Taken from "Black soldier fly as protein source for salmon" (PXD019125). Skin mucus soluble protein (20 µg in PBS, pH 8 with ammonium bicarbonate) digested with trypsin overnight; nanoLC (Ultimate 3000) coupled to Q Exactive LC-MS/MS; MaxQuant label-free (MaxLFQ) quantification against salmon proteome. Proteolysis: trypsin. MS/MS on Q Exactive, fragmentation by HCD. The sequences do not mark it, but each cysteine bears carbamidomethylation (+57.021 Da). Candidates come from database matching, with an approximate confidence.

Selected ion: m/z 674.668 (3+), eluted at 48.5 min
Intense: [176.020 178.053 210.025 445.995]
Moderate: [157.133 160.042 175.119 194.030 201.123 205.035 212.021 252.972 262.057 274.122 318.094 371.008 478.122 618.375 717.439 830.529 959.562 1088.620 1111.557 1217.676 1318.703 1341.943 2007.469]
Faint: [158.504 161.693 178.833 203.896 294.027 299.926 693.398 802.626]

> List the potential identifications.
LCSDDITEEELVALMKR (0.99)

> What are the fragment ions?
{"y1+": 175.119, "b2+": 274.122, "SDD internal": 318.094, "CSDD internal": 478.122, "y5+": 618.375, "y6+": 717.439, "y7+": 830.529, "y8+": 959.562, "y9+": 1088.620, "y11+": 1318.703}

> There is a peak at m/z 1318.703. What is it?
m/z 1318.703 is assigned as y11+, that is, the last 11 residues (TEEELVALMKR), charge 1+.